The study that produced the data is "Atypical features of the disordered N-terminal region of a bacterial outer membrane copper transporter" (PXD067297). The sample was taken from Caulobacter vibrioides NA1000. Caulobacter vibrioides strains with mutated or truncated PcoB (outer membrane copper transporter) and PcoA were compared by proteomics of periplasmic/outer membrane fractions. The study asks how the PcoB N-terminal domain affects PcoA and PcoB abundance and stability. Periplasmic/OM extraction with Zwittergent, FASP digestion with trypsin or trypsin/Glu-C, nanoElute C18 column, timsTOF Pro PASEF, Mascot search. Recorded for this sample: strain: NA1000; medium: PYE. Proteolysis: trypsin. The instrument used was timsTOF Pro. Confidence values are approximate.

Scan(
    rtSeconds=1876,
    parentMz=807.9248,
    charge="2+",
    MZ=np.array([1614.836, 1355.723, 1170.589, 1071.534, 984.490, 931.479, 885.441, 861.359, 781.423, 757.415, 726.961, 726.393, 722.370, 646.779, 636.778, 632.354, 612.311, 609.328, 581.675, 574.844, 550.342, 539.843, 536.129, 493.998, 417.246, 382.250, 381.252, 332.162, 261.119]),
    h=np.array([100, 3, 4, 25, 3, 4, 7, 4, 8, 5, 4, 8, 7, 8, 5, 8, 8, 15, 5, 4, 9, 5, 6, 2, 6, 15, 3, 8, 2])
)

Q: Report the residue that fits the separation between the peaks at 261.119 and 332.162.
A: The match is alanine (A): gap 71.043, residue mass 71.037.

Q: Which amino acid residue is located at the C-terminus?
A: Arginine, i.e. R.

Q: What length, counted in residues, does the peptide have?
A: 15 residues.

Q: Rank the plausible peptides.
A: YPAIVSVYGGPHAQR [0.99]

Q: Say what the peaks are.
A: precursor = 1614.84, y10 = 1071.53, b3 = 332.16, y14^2 = 726.39, b12-H2O^2 = 612.31, y7 = 722.37, y8 = 885.44, y11 = 1170.59, int(PAIV) = 381.25, y9 = 984.49, b2 = 261.12